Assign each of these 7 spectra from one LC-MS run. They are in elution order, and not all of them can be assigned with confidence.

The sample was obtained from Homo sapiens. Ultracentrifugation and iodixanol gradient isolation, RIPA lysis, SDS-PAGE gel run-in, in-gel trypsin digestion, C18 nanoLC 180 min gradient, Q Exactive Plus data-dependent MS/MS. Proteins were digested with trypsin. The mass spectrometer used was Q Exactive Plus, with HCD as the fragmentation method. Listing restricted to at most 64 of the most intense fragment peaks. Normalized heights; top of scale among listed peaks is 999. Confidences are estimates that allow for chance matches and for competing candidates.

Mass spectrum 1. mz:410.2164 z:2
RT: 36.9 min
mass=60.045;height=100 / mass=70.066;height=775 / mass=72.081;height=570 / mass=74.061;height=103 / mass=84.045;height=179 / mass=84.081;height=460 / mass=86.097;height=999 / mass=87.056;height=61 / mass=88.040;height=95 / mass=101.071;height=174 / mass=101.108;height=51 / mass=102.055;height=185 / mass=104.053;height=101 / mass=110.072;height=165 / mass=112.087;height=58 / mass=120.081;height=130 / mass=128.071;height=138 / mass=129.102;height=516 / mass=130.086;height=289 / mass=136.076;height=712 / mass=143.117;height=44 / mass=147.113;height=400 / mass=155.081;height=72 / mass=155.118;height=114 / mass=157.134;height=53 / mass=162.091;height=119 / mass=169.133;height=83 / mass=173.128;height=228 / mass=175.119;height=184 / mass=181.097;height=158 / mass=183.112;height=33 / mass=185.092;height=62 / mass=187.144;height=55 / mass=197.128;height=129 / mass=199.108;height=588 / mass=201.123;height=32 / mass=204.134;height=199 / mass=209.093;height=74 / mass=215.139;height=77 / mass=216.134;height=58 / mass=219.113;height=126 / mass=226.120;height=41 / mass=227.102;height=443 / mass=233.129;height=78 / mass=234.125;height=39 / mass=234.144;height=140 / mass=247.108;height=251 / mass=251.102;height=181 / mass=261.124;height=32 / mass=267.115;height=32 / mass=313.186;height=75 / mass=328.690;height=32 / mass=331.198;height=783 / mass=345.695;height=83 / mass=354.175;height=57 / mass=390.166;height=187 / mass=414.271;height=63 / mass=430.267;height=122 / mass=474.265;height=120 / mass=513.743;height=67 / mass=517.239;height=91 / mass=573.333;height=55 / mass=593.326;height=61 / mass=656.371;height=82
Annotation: 147.113 -> y1 +K; 234.144 -> y2 +S; 331.198 -> y3 +P; 430.267 -> y4 +V; 593.326 -> y5 +Y; 227.102 -> b2 +[Delta:H(2)C(2)]-EA; 390.166 -> b3 +Y; 129.102 -> y1-H2O; 130.086 -> y1-NH3; 216.134 -> y2-H2O; 313.186 -> y3-H2O; 209.093 -> b2-H2O; 128.071 -> a1; 199.108 -> a2; 169.133 -> int VP-CO; 185.092 -> int PS; 197.128 -> int VP; 60.045 -> Imm-S; 70.066 -> Imm-P; 72.081 -> Imm-V; 84.045 -> Imm-E-H2O; 84.081 -> Imm-K-NH3; 101.108 -> Imm-K; 102.055 -> Imm-E; 136.076 -> Imm-Y
Sequence: [Delta:H(2)C(2)]-EAYVPSK (confidence 0.85) / other (confidence 0.15)
Precursor mass error: +1.0 ppm | Intensity explained: 61% | Precursor neutral mass: 818.418 Da

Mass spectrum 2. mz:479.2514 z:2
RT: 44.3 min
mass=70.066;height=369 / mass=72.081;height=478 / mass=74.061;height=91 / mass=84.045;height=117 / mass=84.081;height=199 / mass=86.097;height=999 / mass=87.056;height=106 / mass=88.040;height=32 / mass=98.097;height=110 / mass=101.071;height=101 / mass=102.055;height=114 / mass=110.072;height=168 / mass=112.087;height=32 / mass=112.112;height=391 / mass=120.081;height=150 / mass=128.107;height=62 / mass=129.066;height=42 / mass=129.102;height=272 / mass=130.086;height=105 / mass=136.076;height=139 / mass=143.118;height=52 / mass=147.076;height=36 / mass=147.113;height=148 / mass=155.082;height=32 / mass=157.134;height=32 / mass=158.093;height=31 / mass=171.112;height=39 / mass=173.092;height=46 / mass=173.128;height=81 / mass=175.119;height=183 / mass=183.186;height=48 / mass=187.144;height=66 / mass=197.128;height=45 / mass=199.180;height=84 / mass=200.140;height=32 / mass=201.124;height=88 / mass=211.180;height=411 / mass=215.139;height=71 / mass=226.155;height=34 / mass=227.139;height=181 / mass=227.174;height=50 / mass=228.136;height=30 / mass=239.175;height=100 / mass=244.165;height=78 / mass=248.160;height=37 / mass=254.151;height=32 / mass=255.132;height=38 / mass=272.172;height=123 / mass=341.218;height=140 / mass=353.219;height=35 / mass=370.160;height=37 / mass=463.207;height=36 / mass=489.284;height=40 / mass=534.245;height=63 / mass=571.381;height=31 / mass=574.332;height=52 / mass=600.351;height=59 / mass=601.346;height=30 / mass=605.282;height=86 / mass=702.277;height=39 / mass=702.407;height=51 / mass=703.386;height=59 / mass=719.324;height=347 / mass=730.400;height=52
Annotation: 175.119 -> y1 +R; 463.207 -> y3 +C[Carbamidomethyl]Q; 534.245 -> y4 +A; 605.282 -> y5 +A; 719.324 -> y6 +N; 239.175 -> b2 +[Delta:H(2)C(2)]-VL; 353.219 -> b3 +N; 158.093 -> y1-NH3; 98.097 -> a1; 211.180 -> a2; 72.081 -> Imm-V; 84.045 -> Imm-Q-NH3; 86.097 -> Imm-L/I; 87.056 -> Imm-N; 101.071 -> Imm-Q; 112.087 -> Imm-R-NH3
Sequence: [Delta:H(2)C(2)]-VLNAAC[Carbamidomethyl]QR (confidence 0.65) / other (confidence 0.35)
Precursor neutral mass: 956.488 Da

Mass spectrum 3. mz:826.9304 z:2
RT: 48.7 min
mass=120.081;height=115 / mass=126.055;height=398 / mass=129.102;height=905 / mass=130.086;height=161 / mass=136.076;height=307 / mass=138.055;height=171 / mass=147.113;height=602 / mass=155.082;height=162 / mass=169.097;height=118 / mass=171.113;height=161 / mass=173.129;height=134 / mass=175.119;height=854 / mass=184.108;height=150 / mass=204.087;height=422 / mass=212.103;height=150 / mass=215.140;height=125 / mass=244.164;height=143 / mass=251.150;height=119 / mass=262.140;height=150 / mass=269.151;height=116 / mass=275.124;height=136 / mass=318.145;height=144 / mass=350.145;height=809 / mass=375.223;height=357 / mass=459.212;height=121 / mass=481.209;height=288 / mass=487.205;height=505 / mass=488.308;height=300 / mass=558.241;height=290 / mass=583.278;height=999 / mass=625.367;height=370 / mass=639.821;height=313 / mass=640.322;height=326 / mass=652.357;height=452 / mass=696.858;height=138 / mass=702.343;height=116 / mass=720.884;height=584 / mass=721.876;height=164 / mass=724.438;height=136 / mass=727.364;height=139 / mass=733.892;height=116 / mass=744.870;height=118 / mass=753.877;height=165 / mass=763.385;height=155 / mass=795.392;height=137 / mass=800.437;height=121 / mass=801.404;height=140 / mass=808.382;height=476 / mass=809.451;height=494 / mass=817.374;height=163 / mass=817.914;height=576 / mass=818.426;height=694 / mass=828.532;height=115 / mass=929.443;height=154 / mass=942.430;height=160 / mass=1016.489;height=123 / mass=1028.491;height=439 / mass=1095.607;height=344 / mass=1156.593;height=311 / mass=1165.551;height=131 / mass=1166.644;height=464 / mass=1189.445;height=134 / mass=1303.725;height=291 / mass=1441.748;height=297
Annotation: 147.113 -> y1 +K; 262.140 -> y2 +D; 375.223 -> y3 +I; 488.308 -> y4 +L; 625.367 -> y5 +H; 724.438 -> y6 +V; 1095.607 -> y10; 1166.644 -> y11 +A; 652.357 -> y12++ +H; 720.884 -> y13++ +H; 350.145 -> b3 +[Delta:H(2)C(2)]-ADH; 487.205 -> b4 +H; 558.241 -> b5 +A; 1028.491 -> b10; 1165.551 -> b11 +H; 583.278 -> b11++; 639.821 -> b12++ +L; 753.877 -> b14++ +ID; 129.102 -> y1-H2O; 130.086 -> y1-NH3; 744.870 -> b14-H2O++; 459.212 -> a4; 251.150 -> int HL; 275.124 -> int HH; 640.322 -> b12++ 13C
Sequence: [Delta:H(2)C(2)]-ADHHATNGVVHLIDK (confidence 0.75) / other (confidence 0.25)
Precursor neutral mass: 1651.846 Da

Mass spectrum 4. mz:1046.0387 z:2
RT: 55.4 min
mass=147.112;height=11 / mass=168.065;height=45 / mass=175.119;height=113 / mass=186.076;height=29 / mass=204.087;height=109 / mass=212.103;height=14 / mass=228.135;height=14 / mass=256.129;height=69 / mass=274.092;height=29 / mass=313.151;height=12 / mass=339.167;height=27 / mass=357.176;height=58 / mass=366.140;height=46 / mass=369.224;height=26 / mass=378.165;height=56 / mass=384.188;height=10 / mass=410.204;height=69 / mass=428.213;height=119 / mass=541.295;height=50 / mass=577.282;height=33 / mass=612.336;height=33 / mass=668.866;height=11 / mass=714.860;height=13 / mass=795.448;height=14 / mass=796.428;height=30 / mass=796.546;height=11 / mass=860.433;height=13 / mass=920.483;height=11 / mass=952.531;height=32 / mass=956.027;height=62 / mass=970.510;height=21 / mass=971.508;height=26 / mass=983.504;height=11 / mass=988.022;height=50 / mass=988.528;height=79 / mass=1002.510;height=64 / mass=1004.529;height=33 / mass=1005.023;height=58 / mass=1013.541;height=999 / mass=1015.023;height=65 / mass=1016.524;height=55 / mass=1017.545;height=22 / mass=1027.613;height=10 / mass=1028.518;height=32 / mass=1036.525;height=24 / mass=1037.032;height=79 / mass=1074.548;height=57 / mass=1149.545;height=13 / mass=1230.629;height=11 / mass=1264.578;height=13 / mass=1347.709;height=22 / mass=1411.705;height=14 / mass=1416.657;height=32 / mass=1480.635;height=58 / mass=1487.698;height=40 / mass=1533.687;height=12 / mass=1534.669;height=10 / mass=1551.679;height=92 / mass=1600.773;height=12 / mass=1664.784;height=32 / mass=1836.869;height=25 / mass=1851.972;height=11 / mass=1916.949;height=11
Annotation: 175.119 -> y1 +R; 860.433 -> y7; 1016.524 -> y8 +R; 714.860 -> y12++; 988.022 -> y17++; 378.165 -> b3 +DVY; 1074.548 -> b10; 1230.629 -> b11 +R; 796.428 -> y7-CH4SO; 952.531 -> y8-CH4SO; 1411.705 -> y12-NH3; 956.027 -> y17-CH4SO++; 1013.541 -> prec-CH4SO++; 1036.525 -> prec-H2O++; 1037.032 -> prec-NH3++; 988.528 -> y17++ 13C
Sequence: DVYVGKPSLDRPIQAM[Oxidation]ER selected as M+1 (confidence 0.60) / other (confidence 0.40)
Precursor neutral mass: 2090.063 Da (M+1 peak)

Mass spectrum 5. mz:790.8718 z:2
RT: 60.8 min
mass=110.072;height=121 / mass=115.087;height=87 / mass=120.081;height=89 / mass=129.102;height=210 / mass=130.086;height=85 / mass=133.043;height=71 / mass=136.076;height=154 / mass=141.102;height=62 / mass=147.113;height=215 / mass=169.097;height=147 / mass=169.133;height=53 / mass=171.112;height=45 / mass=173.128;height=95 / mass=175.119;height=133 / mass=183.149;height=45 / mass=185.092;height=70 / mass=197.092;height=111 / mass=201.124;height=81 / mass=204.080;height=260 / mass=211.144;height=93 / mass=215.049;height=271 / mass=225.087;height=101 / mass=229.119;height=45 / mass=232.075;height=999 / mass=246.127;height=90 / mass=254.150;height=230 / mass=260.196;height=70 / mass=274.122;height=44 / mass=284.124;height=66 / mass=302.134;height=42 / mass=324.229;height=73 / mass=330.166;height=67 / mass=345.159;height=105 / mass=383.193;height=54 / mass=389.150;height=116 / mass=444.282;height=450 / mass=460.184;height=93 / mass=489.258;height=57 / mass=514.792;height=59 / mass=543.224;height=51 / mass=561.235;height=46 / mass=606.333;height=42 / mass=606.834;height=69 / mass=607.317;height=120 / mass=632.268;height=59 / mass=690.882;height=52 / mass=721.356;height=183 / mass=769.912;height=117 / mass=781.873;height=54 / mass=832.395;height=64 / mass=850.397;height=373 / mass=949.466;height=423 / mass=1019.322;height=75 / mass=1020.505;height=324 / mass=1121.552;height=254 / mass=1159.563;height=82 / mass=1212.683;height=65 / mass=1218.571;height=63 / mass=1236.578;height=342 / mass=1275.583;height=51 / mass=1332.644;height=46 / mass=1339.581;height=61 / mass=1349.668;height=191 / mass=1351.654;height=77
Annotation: 147.113 -> y1 +K; 260.196 -> y2 +L; 444.282 -> y4 +PS; 607.317 -> y5 +M[Dioxidation]; 721.356 -> y6 +N; 850.397 -> y7 +E; 949.466 -> y8 +V; 1020.505 -> y9 +A; 1121.552 -> y10 +T; 1236.578 -> y11 +D; 1349.668 -> y12 +L; 232.075 -> b2 +AC[Carbamidomethyl]; 345.159 -> b3 +L; 460.184 -> b4 +D; 561.235 -> b5 +T; 632.268 -> b6 +A; 129.102 -> y1-H2O; 130.086 -> y1-NH3; 832.395 -> y7-H2O; 1218.571 -> y11-H2O; 1332.644 -> y12-NH3; 543.224 -> b5-H2O; 204.080 -> a2; 171.112 -> int AV; 173.128 -> int SL-CO; 185.092 -> int PS; 201.124 -> int SL; 229.119 -> int LD; 246.127 -> int C[Carbamidomethyl]L-CO; 274.122 -> int C[Carbamidomethyl]L; 330.166 -> int LDT; 389.150 -> int C[Carbamidomethyl]LD; 133.043 -> Imm-C(cam)
Sequence: AC[Carbamidomethyl]LDTAVENM[Dioxidation]PSLK (confidence 0.90)
Precursor mass error: +4.3 ppm | Intensity explained: 67% | Precursor neutral mass: 1579.729 Da

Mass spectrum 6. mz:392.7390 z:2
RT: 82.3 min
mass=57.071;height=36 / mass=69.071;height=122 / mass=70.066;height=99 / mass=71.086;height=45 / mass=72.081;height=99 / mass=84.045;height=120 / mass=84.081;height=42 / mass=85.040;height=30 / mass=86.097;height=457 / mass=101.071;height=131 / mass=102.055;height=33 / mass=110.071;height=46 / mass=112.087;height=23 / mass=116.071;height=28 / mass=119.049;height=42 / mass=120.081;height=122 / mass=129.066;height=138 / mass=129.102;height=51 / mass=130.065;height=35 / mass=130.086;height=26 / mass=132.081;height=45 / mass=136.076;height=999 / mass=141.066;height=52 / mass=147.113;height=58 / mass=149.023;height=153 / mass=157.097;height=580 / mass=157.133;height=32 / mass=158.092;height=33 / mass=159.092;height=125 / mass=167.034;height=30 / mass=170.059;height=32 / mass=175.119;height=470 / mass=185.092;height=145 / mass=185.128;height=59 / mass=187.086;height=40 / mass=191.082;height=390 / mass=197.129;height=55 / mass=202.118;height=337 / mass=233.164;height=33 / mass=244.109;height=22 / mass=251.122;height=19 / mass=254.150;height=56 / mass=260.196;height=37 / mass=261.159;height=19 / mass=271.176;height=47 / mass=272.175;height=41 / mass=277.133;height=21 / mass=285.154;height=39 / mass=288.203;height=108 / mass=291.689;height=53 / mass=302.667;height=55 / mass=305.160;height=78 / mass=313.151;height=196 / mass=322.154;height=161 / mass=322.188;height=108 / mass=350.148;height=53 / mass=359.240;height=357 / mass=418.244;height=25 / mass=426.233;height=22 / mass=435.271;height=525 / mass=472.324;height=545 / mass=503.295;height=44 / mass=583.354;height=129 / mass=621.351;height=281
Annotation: 175.119 -> y1 +R; 288.203 -> y2 +I; 359.240 -> y3 +A; 472.324 -> y4 +L; 185.092 -> b2 +[Acetyl]-AA; 313.151 -> b3 +Q; 426.233 -> b4 +L; 158.092 -> y1-NH3; 271.176 -> y2-NH3; 583.354 -> y5-NH3; 157.097 -> a2; 285.154 -> a3; 84.045 -> Imm-Q-NH3; 86.097 -> Imm-L/I; 101.071 -> Imm-Q; 112.087 -> Imm-R-NH3
Sequence: [Acetyl]-AAQLAIR (confidence 0.85) / other (confidence 0.15)
Precursor mass error: +4.0 ppm | Intensity explained: 40% | Precursor neutral mass: 783.463 Da

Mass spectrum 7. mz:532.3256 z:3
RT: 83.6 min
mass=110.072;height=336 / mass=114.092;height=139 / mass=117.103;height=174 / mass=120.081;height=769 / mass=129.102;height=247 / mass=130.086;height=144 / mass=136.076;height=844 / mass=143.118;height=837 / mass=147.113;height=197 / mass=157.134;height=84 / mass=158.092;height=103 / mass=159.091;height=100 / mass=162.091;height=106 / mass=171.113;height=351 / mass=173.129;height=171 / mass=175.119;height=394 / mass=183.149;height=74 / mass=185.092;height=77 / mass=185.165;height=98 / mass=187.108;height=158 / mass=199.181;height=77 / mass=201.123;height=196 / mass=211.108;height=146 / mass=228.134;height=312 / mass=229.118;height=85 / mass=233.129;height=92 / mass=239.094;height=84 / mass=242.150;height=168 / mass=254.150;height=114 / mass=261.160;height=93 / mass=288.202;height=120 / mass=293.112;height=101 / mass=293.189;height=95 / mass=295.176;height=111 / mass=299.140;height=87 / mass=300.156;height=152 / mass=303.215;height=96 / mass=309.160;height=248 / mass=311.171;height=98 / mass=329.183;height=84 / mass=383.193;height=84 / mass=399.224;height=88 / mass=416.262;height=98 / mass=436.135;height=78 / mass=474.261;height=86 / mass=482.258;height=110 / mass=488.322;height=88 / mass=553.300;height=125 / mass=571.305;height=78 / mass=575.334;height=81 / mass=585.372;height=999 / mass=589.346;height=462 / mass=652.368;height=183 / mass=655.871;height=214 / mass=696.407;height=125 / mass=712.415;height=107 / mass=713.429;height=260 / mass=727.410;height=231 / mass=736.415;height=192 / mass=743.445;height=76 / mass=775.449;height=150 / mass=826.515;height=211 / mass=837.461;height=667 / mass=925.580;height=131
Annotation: none
Sequence: no reliable match
Precursor neutral mass: 1593.955 Da